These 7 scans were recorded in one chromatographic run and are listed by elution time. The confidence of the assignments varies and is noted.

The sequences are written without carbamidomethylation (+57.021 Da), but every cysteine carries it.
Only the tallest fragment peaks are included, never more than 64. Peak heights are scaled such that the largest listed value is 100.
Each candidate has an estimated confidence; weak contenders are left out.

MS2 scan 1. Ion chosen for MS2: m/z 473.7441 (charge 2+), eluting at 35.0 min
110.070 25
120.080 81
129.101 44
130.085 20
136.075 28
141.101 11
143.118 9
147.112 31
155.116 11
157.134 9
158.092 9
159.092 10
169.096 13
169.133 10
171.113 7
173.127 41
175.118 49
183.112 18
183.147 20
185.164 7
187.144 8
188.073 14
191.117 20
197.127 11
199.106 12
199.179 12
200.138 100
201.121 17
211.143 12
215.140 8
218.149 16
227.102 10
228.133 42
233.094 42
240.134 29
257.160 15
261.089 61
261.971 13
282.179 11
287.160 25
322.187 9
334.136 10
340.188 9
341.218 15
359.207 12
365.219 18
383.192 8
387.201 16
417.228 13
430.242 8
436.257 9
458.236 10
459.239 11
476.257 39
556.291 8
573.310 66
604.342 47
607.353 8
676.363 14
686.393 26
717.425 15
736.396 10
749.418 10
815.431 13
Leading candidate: MELPPGFR, probability 0.99
Molecular formula: C43H67N11O11S | Bond coverage: 6 of 7
Ions assigned:
110.070 25 unassigned
120.080 81 immonium F
129.101 44 unassigned
130.085 20 unassigned
136.075 28 unassigned
141.101 11 unassigned
143.118 9 unassigned
147.112 31 unassigned
155.116 11 unassigned
157.134 9 unassigned
158.092 9 y1-NH3
159.092 10 unassigned
169.096 13 unassigned
169.133 10 unassigned
171.113 7 unassigned
173.127 41 unassigned
175.118 49 y1
183.112 18 unassigned
183.147 20 unassigned
185.164 7 unassigned
187.144 8 unassigned
188.073 14 unassigned
191.117 20 unassigned
197.127 11 unassigned
199.106 12 unassigned
199.179 12 unassigned
200.138 100 unassigned
201.121 17 unassigned
211.143 12 unassigned
215.140 8 unassigned
218.149 16 unassigned
227.102 10 unassigned
228.133 42 unassigned
233.094 42 a2
240.134 29 unassigned
257.160 15 unassigned
261.089 61 b2
261.971 13 unassigned
282.179 11 unassigned
287.160 25 y5++
322.187 9 y2
334.136 10 unassigned
340.188 9 unassigned
341.218 15 unassigned
359.207 12 unassigned
365.219 18 int(LPPG)
383.192 8 unassigned
387.201 16 unassigned
417.228 13 unassigned
430.242 8 unassigned
436.257 9 unassigned
458.236 10 unassigned
459.239 11 y4-NH3
476.257 39 y4
556.291 8 y5-NH3
573.310 66 y5
604.342 47 unassigned
607.353 8 unassigned
676.363 14 unassigned
686.393 26 y6
717.425 15 unassigned
736.396 10 unassigned
749.418 10 unassigned
815.431 13 y7

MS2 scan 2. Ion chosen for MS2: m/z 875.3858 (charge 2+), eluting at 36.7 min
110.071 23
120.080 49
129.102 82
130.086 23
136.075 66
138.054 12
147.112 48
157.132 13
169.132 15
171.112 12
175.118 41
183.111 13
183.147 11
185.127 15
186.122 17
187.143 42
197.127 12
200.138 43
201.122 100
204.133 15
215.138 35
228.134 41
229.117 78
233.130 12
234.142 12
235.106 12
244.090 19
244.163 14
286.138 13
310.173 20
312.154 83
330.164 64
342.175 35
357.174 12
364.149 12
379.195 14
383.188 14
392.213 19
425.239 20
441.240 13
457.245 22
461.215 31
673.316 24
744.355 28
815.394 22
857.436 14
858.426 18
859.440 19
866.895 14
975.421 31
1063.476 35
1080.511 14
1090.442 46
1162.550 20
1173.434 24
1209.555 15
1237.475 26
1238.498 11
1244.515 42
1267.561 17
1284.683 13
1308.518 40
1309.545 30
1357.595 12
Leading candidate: NITLAM[Oxidation]DCAASEFYK, probability 0.90
Molecular formula: C75H116N18O26S2 | Bond coverage: 11 of 14
Ions assigned:
110.071 23 unassigned
120.080 49 immonium F
129.102 82 y1-H2O
130.086 23 y1-NH3
136.075 66 immonium Y
138.054 12 unassigned
147.112 48 y1
157.132 13 unassigned
169.132 15 unassigned
171.112 12 unassigned
175.118 41 unassigned
183.111 13 unassigned
183.147 11 unassigned
185.127 15 unassigned
186.122 17 unassigned
187.143 42 unassigned
197.127 12 unassigned
200.138 43 a2
201.122 100 unassigned
204.133 15 unassigned
215.138 35 unassigned
228.134 41 b2
229.117 78 unassigned
233.130 12 unassigned
234.142 12 unassigned
235.106 12 unassigned
244.090 19 unassigned
244.163 14 unassigned
286.138 13 unassigned
310.173 20 y2
312.154 83 b3-NH3
330.164 64 unassigned
342.175 35 unassigned
357.174 12 unassigned
364.149 12 int(SEF)
379.195 14 unassigned
383.188 14 unassigned
392.213 19 unassigned
425.239 20 b4-NH3
441.240 13 unassigned
457.245 22 y3
461.215 31 unassigned
673.316 24 y5
744.355 28 y6
815.394 22 y7
857.436 14 unassigned
858.426 18 unassigned
859.440 19 unassigned
866.895 14 unassigned
975.421 31 y8
1063.476 35 unassigned
1080.511 14 unassigned
1090.442 46 y9
1162.550 20 unassigned
1173.434 24 unassigned
1209.555 15 unassigned
1237.475 26 y10
1238.498 11 unassigned
1244.515 42 y11-CH4SO
1267.561 17 unassigned
1284.683 13 unassigned
1308.518 40 y11
1309.545 30 unassigned
1357.595 12 y12-CH4SO

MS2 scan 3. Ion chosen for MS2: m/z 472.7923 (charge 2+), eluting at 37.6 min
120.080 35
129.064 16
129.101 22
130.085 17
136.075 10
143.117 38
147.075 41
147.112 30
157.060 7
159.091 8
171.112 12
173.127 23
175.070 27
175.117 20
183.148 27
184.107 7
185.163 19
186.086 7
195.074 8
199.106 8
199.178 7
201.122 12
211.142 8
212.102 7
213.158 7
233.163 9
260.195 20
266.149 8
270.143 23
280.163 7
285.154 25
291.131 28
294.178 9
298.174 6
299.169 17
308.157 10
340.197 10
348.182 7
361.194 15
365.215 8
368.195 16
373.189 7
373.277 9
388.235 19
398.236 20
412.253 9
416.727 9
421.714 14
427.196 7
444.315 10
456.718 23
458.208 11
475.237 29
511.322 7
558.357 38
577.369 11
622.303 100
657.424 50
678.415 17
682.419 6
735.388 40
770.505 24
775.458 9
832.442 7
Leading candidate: SSLVNALLK, probability 0.99
Molecular formula: C42H77N11O13 | Bond coverage: 7 of 8
Ions assigned:
120.080 35 unassigned
129.064 16 unassigned
129.101 22 y1-H2O
130.085 17 y1-NH3
136.075 10 unassigned
143.117 38 unassigned
147.075 41 a2
147.112 30 y1
157.060 7 b2-H2O
159.091 8 unassigned
171.112 12 unassigned
173.127 23 unassigned
175.070 27 b2
175.117 20 unassigned
183.148 27 unassigned
184.107 7 unassigned
185.163 19 unassigned
186.086 7 unassigned
195.074 8 unassigned
199.106 8 unassigned
199.178 7 unassigned
201.122 12 unassigned
211.142 8 unassigned
212.102 7 unassigned
213.158 7 unassigned
233.163 9 unassigned
260.195 20 y2
266.149 8 unassigned
270.143 23 b3-H2O
280.163 7 unassigned
285.154 25 int(VNA)
291.131 28 unassigned
294.178 9 unassigned
298.174 6 unassigned
299.169 17 int(NAL)
308.157 10 unassigned
340.197 10 unassigned
348.182 7 unassigned
361.194 15 unassigned
365.215 8 unassigned
368.195 16 unassigned
373.189 7 unassigned
373.277 9 y3
388.235 19 unassigned
398.236 20 int(LVNA)
412.253 9 int(NALL)
416.727 9 unassigned
421.714 14 unassigned
427.196 7 unassigned
444.315 10 y4
456.718 23 unassigned
458.208 11 unassigned
475.237 29 unassigned
511.322 7 unassigned
558.357 38 y5
577.369 11 unassigned
622.303 100 unassigned
657.424 50 y6
678.415 17 unassigned
682.419 6 unassigned
735.388 40 unassigned
770.505 24 y7
775.458 9 unassigned
832.442 7 unassigned

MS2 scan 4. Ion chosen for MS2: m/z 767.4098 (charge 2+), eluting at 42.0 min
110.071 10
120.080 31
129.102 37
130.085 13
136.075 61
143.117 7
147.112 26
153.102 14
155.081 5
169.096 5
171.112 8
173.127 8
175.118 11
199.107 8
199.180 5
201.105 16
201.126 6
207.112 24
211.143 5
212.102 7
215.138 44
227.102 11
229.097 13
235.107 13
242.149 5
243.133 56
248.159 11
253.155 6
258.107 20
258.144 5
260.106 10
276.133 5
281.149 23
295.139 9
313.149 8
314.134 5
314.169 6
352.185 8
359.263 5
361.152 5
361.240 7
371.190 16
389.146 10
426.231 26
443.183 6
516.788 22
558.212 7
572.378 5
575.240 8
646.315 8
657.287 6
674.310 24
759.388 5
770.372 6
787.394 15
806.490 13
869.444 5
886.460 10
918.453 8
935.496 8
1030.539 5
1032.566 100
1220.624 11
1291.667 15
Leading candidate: IEAGMPESFNVLVK, probability 0.90
Molecular formula: C69H112N16O21S | Bond coverage: 7 of 13
Ions assigned:
110.071 10 unassigned
120.080 31 immonium F
129.102 37 y1-H2O
130.085 13 y1-NH3
136.075 61 unassigned
143.117 7 unassigned
147.112 26 y1
153.102 14 unassigned
155.081 5 unassigned
169.096 5 unassigned
171.112 8 unassigned
173.127 8 unassigned
175.118 11 unassigned
199.107 8 unassigned
199.180 5 unassigned
201.105 16 unassigned
201.126 6 unassigned
207.112 24 unassigned
211.143 5 unassigned
212.102 7 unassigned
215.138 44 a2
227.102 11 unassigned
229.097 13 unassigned
235.107 13 unassigned
242.149 5 unassigned
243.133 56 b2
248.159 11 unassigned
253.155 6 unassigned
258.107 20 int(EAG)
258.144 5 unassigned
260.106 10 int(AGM)
276.133 5 unassigned
281.149 23 unassigned
295.139 9 unassigned
313.149 8 unassigned
314.134 5 int(PES)
314.169 6 b3
352.185 8 unassigned
359.263 5 y3
361.152 5 unassigned
361.240 7 unassigned
371.190 16 b4
389.146 10 int(EAGM)
426.231 26 unassigned
443.183 6 unassigned
516.788 22 y9++
558.212 7 unassigned
572.378 5 y5
575.240 8 int(PESFN)
646.315 8 unassigned
657.287 6 unassigned
674.310 24 int(PESFNV)
759.388 5 unassigned
770.372 6 unassigned
787.394 15 unassigned
806.490 13 unassigned
869.444 5 unassigned
886.460 10 unassigned
918.453 8 unassigned
935.496 8 unassigned
1030.539 5 unassigned
1032.566 100 y9
1220.624 11 y11
1291.667 15 y12

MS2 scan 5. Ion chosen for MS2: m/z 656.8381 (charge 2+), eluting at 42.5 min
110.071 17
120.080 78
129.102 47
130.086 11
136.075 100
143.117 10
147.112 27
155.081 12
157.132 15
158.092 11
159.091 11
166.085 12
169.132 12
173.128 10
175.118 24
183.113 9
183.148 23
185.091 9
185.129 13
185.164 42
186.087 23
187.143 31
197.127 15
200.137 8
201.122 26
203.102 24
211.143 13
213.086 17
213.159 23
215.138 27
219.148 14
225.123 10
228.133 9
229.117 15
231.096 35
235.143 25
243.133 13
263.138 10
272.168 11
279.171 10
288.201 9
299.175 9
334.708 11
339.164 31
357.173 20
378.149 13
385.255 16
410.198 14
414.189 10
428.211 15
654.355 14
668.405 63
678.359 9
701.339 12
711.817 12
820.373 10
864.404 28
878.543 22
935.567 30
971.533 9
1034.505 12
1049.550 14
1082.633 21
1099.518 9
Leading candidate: VFNFCTIVNAK, probability 0.60; none of these, probability 0.40
Ions assigned:
110.071 17 unassigned
120.080 78 immonium F
129.102 47 y1-H2O
130.086 11 y1-NH3
136.075 100 unassigned
143.117 10 unassigned
147.112 27 y1
155.081 12 unassigned
157.132 15 unassigned
158.092 11 unassigned
159.091 11 unassigned
166.085 12 unassigned
169.132 12 unassigned
173.128 10 unassigned
175.118 24 unassigned
183.113 9 unassigned
183.148 23 unassigned
185.091 9 unassigned
185.129 13 unassigned
185.164 42 unassigned
186.087 23 unassigned
187.143 31 unassigned
197.127 15 unassigned
200.137 8 y2-H2O
201.122 26 y2-NH3
203.102 24 unassigned
211.143 13 unassigned
213.086 17 unassigned
213.159 23 unassigned
215.138 27 unassigned
219.148 14 a2
225.123 10 unassigned
228.133 9 unassigned
229.117 15 unassigned
231.096 35 unassigned
235.143 25 unassigned
243.133 13 unassigned
263.138 10 unassigned
272.168 11 unassigned
279.171 10 unassigned
288.201 9 unassigned
299.175 9 unassigned
334.708 11 unassigned
339.164 31 unassigned
357.173 20 unassigned
378.149 13 unassigned
385.255 16 unassigned
410.198 14 unassigned
414.189 10 unassigned
428.211 15 unassigned
654.355 14 unassigned
668.405 63 unassigned
678.359 9 unassigned
701.339 12 unassigned
711.817 12 unassigned
820.373 10 unassigned
864.404 28 b7-H2O
878.543 22 unassigned
935.567 30 unassigned
971.533 9 unassigned
1034.505 12 unassigned
1049.550 14 unassigned
1082.633 21 unassigned
1099.518 9 unassigned

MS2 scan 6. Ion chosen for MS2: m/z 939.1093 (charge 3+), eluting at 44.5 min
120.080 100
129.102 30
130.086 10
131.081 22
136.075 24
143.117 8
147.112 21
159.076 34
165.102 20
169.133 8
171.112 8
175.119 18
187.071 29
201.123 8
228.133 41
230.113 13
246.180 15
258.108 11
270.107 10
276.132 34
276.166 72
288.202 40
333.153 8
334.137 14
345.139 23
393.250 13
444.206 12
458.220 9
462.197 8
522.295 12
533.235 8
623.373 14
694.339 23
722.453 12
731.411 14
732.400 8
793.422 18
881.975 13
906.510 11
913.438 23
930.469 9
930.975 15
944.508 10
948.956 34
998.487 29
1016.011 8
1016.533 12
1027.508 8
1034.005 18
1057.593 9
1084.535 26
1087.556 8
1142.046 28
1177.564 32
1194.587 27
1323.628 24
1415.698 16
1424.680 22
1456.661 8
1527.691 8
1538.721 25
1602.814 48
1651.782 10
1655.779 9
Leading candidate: GEFQADTAVAGLQAAYARDENDEFVK, probability 0.99
Molecular formula: C122H183N33O44 | Bond coverage: 16 of 25
Ions assigned:
120.080 100 immonium F
129.102 30 y1-H2O
130.086 10 y1-NH3
131.081 22 unassigned
136.075 24 immonium Y
143.117 8 unassigned
147.112 21 y1
159.076 34 a2
165.102 20 unassigned
169.133 8 unassigned
171.112 8 unassigned
175.119 18 unassigned
187.071 29 b2
201.123 8 unassigned
228.133 41 unassigned
230.113 13 unassigned
246.180 15 y2
258.108 11 unassigned
270.107 10 unassigned
276.132 34 unassigned
276.166 72 unassigned
288.202 40 unassigned
333.153 8 unassigned
334.137 14 b3
345.139 23 unassigned
393.250 13 y3
444.206 12 unassigned
458.220 9 unassigned
462.197 8 b4
522.295 12 y4
533.235 8 b5
623.373 14 unassigned
694.339 23 unassigned
722.453 12 unassigned
731.411 14 unassigned
732.400 8 unassigned
793.422 18 unassigned
881.975 13 unassigned
906.510 11 unassigned
913.438 23 y16++
930.469 9 unassigned
930.975 15 unassigned
944.508 10 unassigned
948.956 34 y17++
998.487 29 y18++
1016.011 8 unassigned
1016.533 12 unassigned
1027.508 8 unassigned
1034.005 18 y19++
1057.593 9 unassigned
1084.535 26 y20++
1087.556 8 unassigned
1142.046 28 y21++
1177.564 32 y22++
1194.587 27 unassigned
1323.628 24 unassigned
1415.698 16 unassigned
1424.680 22 unassigned
1456.661 8 y12
1527.691 8 y13
1538.721 25 unassigned
1602.814 48 unassigned
1651.782 10 unassigned
1655.779 9 y14
Probably mixed in: ININTECQLVFAEATR (2+), giving 175.119 y1; 228.133 b2; 276.166 y2; 793.422 y7; 1194.587 y10; 1323.628 y11; 1424.680 y12; 1538.721 y13

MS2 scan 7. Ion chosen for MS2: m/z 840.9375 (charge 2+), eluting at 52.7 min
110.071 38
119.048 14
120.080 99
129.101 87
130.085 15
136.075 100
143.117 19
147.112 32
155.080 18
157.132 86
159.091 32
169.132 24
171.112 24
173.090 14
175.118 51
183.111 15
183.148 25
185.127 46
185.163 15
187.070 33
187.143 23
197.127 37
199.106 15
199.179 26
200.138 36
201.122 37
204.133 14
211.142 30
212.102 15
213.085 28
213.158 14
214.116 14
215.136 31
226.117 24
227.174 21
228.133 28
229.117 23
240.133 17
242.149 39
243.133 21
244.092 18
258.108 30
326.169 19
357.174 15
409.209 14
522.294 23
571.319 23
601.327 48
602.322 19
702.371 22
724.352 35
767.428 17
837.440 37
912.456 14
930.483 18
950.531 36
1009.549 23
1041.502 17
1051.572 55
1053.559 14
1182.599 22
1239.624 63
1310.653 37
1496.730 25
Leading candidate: AIGEAGMTLISDLYAR, probability 0.99
Molecular formula: C73H121N19O24S | Bond coverage: 12 of 15
Ions assigned:
110.071 38 unassigned
119.048 14 unassigned
120.080 99 unassigned
129.101 87 unassigned
130.085 15 unassigned
136.075 100 immonium Y
143.117 19 unassigned
147.112 32 unassigned
155.080 18 unassigned
157.132 86 a2
159.091 32 unassigned
169.132 24 unassigned
171.112 24 unassigned
173.090 14 unassigned
175.118 51 y1
183.111 15 unassigned
183.148 25 unassigned
185.127 46 b2
185.163 15 unassigned
187.070 33 unassigned
187.143 23 unassigned
197.127 37 unassigned
199.106 15 unassigned
199.179 26 unassigned
200.138 36 unassigned
201.122 37 unassigned
204.133 14 unassigned
211.142 30 unassigned
212.102 15 unassigned
213.085 28 unassigned
213.158 14 unassigned
214.116 14 unassigned
215.136 31 unassigned
226.117 24 unassigned
227.174 21 unassigned
228.133 28 unassigned
229.117 23 unassigned
240.133 17 unassigned
242.149 39 b3
243.133 21 unassigned
244.092 18 unassigned
258.108 30 int(GEA)
326.169 19 unassigned
357.174 15 unassigned
409.209 14 y3
522.294 23 y4
571.319 23 unassigned
601.327 48 unassigned
602.322 19 unassigned
702.371 22 unassigned
724.352 35 y6
767.428 17 unassigned
837.440 37 y7
912.456 14 unassigned
930.483 18 unassigned
950.531 36 y8
1009.549 23 unassigned
1041.502 17 unassigned
1051.572 55 y9
1053.559 14 unassigned
1182.599 22 y10
1239.624 63 y11
1310.653 37 y12
1496.730 25 y14

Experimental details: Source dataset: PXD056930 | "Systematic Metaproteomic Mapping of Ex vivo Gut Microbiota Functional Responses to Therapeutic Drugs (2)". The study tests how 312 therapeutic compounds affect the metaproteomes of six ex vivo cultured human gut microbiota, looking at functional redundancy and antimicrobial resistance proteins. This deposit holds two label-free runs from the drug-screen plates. Sample conditions: organism: human gut metagenome; material: feces (ex vivo cultured gut microbiota). Peptides were generated by digestion with trypsin. MS/MS on Orbitrap Exploris 480, fragmentation by HCD.